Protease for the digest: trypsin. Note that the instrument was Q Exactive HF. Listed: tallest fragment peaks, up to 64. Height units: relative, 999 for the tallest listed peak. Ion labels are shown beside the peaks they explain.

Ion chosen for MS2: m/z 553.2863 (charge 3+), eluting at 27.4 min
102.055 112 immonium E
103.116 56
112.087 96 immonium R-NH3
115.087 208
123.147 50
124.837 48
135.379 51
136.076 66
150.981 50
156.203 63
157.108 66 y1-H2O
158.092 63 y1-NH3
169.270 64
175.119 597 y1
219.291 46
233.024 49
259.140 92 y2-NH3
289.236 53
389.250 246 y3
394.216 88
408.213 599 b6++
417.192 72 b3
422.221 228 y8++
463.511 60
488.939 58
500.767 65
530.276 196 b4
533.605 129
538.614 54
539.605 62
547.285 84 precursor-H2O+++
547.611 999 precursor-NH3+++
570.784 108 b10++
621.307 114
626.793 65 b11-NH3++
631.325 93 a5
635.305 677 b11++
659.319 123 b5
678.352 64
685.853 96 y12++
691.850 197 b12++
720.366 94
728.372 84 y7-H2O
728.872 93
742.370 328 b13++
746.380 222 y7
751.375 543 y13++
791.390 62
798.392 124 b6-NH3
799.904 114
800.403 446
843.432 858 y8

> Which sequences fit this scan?
RMELERPGGNEITR, firm

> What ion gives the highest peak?
Assignment for m/z 547.611: precursor-NH3+++, i.e. the whole peptide after loss of ammonia.

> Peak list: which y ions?
y1, y3, y7, y8, y12 and y13.

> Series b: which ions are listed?
b3, b4, b5, b6, b10, b11, b12 and b13.